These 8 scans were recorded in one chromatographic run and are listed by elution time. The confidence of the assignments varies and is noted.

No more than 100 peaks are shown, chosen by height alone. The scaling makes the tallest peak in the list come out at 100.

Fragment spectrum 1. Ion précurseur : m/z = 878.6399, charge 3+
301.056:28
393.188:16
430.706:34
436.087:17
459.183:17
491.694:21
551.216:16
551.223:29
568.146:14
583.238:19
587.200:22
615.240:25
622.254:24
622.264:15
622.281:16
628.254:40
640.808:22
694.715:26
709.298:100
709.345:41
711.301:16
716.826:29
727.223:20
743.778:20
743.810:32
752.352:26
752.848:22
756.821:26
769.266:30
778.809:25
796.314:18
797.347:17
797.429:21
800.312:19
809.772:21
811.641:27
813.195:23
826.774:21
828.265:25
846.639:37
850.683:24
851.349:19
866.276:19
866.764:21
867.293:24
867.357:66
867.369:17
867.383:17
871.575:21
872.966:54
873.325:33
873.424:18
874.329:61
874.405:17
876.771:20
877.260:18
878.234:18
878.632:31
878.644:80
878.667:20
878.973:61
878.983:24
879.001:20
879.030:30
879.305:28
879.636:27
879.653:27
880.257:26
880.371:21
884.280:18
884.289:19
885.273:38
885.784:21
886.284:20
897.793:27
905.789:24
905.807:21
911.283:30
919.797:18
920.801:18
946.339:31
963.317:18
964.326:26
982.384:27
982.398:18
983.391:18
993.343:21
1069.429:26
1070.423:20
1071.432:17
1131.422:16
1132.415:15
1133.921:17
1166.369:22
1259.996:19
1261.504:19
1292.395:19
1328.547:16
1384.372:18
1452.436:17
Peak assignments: 551.22: y4+ | 622.26: y5+ | 709.30: y6+ | 796.31: y7+ | 867.36: y8+ | 982.38: y9+ | 491.69: y9++ | 1069.43: y10+ | 800.31: y15++ | 826.77: b14++ | 884.28: b15++ | 919.80: b16++ | 963.32: b17++ | 583.24: y11-H2O++ | 911.28: b16-NH3++ | 872.97: prec-NH3+++ | 878.64: prec+++ | 878.97: prec+++ M+1 | 878.98: prec+++ M+1 | 983.39: y9+ M+1 | 1070.42: y10+ M+1 | 1071.43: y10+ M+2
Proposed peptides:
- YESY[+79.9663]GMHSDDDANSDASSAC[+57.0215]SER | 60%
- Y[+79.9663]ESYGMHSDDDANSDASSAC[+57.0215]SER | 15%
- YES[+79.9663]YGMHSDDDANSDASSAC[+57.0215]SER | 10%
- something unlisted | 15%
Too few site-determining ions to place the modification firmly.

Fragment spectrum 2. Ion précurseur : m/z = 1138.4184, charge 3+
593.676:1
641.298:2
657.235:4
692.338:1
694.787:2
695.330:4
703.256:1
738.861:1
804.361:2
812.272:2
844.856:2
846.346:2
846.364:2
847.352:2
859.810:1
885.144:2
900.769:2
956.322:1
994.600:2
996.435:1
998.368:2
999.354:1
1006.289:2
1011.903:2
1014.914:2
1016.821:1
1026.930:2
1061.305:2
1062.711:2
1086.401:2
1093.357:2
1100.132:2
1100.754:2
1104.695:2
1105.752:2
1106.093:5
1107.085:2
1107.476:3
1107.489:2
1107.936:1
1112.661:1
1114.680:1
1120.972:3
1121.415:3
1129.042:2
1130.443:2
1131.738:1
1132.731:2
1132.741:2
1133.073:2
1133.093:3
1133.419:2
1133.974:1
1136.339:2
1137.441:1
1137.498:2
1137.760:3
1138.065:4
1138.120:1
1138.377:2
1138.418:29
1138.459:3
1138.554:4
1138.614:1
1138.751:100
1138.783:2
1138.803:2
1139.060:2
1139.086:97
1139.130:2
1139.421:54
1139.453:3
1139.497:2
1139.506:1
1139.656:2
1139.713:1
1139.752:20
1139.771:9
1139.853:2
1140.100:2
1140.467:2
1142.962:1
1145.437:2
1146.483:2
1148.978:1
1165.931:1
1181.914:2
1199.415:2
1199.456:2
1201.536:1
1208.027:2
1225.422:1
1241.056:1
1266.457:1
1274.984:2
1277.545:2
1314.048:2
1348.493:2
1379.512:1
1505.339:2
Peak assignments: 1199.42: y10+ | 657.24: y12++ | 1181.91: y21++ | 1225.42: y22++ | 1105.75: prec-H3PO4+++ | 1132.74: prec-NH3+++ | 1138.42: prec+++ | 1106.09: prec-H3PO4+++ M+1 | 1133.07: prec-NH3+++ M+1
Proposed peptides:
- GYNHGQGSYSY[+79.9663]SNSYNSPGGGGGSDY[+79.9663]NYESK | 25%
- GYNHGQGSYSY[+79.9663]SNSYNSPGGGGGSDYNY[+79.9663]ESK | 10%
- GYNHGQGSYSYSNSY[+79.9663]NSPGGGGGSDY[+79.9663]NYESK | 5%
- GYNHGQGSY[+79.9663]SYSNSYNSPGGGGGSDY[+79.9663]NYESK | 5%
- something unlisted | 55%
Too few site-determining ions to place the modification firmly.

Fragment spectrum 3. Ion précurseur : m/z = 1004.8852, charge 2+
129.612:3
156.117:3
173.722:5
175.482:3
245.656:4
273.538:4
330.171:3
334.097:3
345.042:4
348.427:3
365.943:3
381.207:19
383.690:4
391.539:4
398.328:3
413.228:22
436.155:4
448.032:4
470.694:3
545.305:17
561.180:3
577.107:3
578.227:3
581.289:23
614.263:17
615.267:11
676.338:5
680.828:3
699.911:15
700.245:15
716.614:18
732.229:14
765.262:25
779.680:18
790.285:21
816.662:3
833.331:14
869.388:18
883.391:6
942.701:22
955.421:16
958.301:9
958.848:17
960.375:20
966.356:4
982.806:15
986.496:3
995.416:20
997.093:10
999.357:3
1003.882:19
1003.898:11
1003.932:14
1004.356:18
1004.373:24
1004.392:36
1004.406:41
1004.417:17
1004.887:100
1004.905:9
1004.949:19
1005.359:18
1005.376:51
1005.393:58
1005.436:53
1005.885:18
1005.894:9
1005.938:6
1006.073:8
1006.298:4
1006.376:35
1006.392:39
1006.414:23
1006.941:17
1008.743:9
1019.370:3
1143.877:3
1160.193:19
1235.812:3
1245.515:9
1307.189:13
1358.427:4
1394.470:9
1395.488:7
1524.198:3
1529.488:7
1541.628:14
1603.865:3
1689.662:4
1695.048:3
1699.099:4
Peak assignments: 381.21: y3+ | 1541.63: y14+ | 765.26: b6+ | 1529.49: b13+ | 1004.89: prec++
Proposed peptides:
- WNS[+79.9663]PAEEGSSDC[+57.0215]EVFSK | 85%
- something unlisted | 15%

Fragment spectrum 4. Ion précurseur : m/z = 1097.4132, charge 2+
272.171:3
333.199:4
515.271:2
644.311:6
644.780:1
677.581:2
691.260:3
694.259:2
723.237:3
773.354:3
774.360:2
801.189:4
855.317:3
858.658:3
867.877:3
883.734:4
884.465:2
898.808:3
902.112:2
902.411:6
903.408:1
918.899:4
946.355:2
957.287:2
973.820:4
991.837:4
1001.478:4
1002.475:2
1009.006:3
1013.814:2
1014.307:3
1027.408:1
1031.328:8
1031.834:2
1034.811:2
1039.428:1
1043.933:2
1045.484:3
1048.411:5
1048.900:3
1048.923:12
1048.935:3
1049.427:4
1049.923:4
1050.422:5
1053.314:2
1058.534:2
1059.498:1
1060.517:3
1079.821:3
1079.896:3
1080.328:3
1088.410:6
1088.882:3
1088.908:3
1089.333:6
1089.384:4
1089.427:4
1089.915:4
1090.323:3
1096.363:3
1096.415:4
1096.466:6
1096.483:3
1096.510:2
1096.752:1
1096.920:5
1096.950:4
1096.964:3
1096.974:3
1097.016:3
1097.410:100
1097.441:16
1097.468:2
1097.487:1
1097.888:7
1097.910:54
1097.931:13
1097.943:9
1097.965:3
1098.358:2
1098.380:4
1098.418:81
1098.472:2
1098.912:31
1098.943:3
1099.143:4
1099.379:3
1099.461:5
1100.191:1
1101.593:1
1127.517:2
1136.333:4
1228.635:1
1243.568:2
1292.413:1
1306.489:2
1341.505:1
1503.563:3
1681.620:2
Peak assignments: 272.17: y2+ | 515.27: y4+ | 644.31: y5+ | 773.35: y6+ | 902.41: y7+ | 1001.48: y8+ | 1503.56: y12+ | 1136.33: b9+ | 1292.41: b11+ | 1127.52: y10-H3PO4+ | 1048.41: prec-H3PO4++ | 1088.41: prec-H2O++ | 1088.88: prec-NH3++ | 1097.41: prec++ | 774.36: y6+ M+1 | 903.41: y7+ M+1 | 1002.48: y8+ M+1 | 1088.91: prec-H2O++ M+1 | 1089.38: prec-NH3++ M+1
Proposed peptides:
- ESSEEEYDS[+79.9663]GVEEEGWPR | 50%
- ESSEEEY[+79.9663]DSGVEEEGWPR | 50%
Too few site-determining ions to place the modification firmly.

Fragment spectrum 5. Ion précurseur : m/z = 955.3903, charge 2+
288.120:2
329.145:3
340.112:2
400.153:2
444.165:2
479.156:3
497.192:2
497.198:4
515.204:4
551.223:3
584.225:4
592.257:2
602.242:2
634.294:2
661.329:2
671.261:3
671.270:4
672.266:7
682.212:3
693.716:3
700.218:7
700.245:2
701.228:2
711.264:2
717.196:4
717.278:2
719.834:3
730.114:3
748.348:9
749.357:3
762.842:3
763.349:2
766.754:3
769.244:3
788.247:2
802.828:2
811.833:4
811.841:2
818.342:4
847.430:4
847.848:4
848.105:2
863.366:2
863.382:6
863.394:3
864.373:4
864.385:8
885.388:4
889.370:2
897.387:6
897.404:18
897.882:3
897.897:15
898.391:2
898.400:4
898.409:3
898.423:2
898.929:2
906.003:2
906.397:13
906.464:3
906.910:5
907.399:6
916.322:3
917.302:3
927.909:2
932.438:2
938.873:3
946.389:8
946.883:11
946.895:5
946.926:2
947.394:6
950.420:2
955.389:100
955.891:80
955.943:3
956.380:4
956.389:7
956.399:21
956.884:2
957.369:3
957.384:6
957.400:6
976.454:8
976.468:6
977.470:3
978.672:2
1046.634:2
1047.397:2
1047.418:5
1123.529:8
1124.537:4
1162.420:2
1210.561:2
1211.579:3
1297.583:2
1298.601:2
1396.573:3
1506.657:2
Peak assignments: 748.35: y6+ | 863.37: y7+ | 976.45: y8+ | 1123.53: y9+ | 1210.56: y10+ | 1297.58: y11+ | 811.83: y14++ | 288.12: b3+ | 700.22: b7+ | 1047.40: b10+ | 1162.42: b11+ | 762.84: y14-H3PO4++ | 802.83: y14-H2O++ | 444.17: b5-H3PO4+ | 515.20: b6-H3PO4+ | 602.24: b7-H3PO4+ | 682.21: b7-H2O+ | 769.24: b8-H2O+ | 916.32: b9-H2O+ | 906.40: prec-H3PO4++ | 946.39: prec-H2O++ | 946.88: prec-NH3++ | 955.39: prec++ | 701.23: b7+ M+1 | 749.36: y6+ M+1 | 763.35: y14-H3PO4++ M+1 | 946.90: prec-H2O++ M+1 | 947.39: prec-H2O++ M+2 | 955.89: prec++ M+1 | 956.39: prec++ M+2 | 956.88: prec++ M+3 | 1124.54: y9+ M+1
Proposed peptides:
- TDASS[+79.9663]ASSFLDSDELER | 80%
- TDAS[+79.9663]SASSFLDSDELER | 15%
Too few site-determining ions to place the modification firmly.

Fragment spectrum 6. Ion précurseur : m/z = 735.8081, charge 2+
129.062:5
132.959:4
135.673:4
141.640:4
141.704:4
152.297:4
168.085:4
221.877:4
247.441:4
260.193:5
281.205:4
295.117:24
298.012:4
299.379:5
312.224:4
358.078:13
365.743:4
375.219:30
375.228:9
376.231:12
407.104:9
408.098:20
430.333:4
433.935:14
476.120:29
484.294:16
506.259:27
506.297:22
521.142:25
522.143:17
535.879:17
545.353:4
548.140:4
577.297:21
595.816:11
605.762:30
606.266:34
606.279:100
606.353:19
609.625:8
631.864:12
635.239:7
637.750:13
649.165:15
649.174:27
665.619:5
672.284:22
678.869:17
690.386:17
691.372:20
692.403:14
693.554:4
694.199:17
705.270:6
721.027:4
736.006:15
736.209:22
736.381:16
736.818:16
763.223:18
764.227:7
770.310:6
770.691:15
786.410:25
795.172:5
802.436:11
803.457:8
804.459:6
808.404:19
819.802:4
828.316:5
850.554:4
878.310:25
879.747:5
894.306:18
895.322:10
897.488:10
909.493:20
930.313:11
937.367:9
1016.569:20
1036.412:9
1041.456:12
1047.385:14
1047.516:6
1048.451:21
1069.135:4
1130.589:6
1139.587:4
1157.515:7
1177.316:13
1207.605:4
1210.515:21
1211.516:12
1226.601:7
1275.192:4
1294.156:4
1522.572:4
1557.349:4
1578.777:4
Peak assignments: 260.19: y2+ | 375.23: y3+ | 506.26: y4+ | 577.30: y5+ | 690.39: y6+ | 1210.52: y9+ | 605.76: y9++ | 894.31: b6+ | 786.41: y7-H2O+ | 649.17: b4-H2O+ | 763.22: b5-H2O+ | 606.27: y9++ M+1 | 764.23: b5-H2O+ M+1 | 1211.52: y9+ M+1
Proposed peptides:
- EMYY[+79.9663]NIAMDLK | 80%
- EMY[+79.9663]YNIAMDLK | 20%
Too few site-determining ions to place the modification firmly.

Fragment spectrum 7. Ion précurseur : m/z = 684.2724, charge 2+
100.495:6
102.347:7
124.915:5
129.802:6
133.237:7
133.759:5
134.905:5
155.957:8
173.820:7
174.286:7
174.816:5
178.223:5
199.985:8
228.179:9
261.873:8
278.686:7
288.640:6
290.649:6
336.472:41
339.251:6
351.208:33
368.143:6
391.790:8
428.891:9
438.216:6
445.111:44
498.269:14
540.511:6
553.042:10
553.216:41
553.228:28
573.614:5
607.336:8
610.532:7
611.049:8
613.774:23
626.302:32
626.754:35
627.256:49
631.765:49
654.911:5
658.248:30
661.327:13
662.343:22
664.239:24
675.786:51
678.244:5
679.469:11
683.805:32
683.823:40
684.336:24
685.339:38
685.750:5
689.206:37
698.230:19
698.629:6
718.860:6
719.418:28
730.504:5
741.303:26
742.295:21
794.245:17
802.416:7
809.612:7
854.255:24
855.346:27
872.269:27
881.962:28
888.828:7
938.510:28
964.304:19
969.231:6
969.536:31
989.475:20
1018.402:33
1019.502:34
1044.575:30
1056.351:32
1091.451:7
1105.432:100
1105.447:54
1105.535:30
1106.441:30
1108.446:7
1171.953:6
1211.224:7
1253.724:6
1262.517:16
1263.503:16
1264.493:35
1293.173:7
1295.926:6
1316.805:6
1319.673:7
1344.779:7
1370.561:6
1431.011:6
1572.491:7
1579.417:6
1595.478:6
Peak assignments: 351.21: y3+ | 498.27: y4+ | 741.30: y5+ | 855.35: y6+ | 1018.40: y7+ | 1105.43: y8+ | 553.23: y8++ | 626.75: y9++ | 1056.35: b8-H2O+ | 627.26: y9++ M+1 | 1106.44: y8+ M+1
Proposed peptides:
- DFSYNY[+79.9663]FGFK | 95%

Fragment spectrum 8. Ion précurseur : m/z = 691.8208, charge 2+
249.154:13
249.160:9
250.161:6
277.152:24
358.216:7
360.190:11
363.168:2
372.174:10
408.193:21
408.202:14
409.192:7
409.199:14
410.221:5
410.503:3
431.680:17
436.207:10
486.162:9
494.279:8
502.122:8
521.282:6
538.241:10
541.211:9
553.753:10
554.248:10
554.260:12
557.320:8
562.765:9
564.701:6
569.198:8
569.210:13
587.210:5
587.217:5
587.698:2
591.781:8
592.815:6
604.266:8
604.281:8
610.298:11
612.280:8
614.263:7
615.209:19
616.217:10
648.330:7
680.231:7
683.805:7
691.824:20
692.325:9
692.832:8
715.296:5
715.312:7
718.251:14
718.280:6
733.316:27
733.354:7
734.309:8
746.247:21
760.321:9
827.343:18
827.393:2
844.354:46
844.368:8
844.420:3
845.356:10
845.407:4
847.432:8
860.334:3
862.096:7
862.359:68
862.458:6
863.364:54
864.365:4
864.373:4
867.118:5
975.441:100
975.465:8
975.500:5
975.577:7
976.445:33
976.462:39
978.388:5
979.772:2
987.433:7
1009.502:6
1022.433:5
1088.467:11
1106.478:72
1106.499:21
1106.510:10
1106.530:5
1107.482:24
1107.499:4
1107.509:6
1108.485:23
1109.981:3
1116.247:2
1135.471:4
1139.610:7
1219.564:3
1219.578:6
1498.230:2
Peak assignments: 604.28: y4+ | 733.32: y5+ | 862.36: y6+ | 431.68: y6++ | 975.44: y7+ | 1106.48: y8+ | 553.75: y8++ | 1219.56: y9+ | 610.30: y9++ | 277.15: b2+ | 408.19: b3+ | 521.28: b4+ | 1135.47: b8+ | 715.31: y5-H2O+ | 844.35: y6-H2O+ | 1088.47: y8-H2O+ | 249.16: a2+ | 1107.48: a8+ | 358.22: internal LMI | 372.17: internal IEE | 486.16: internal EY[+79.9663]L | 502.12: internal EEY[+79.9663] | 587.21: internal EY[+79.9663]LT | 615.21: internal IEEY[+79.9663] | 554.26: y8++ M+1 | 616.22: internal IEEY[+79.9663] M+1 | 845.36: y6-H2O+ M+1 | 863.36: y6+ M+1 | 864.37: y6+ M+2 | 864.37: y6+ M+2 | 1108.49: a8+ M+1
Proposed peptides:
- YLMIEEY[+79.9663]LTK | 99%

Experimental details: Sample organism: Homo sapiens. Experimental condition: strain: HEK293T; material: cell lysate; extract: TiO2 phosphopeptide enrichment. Protein cleavage by trypsin.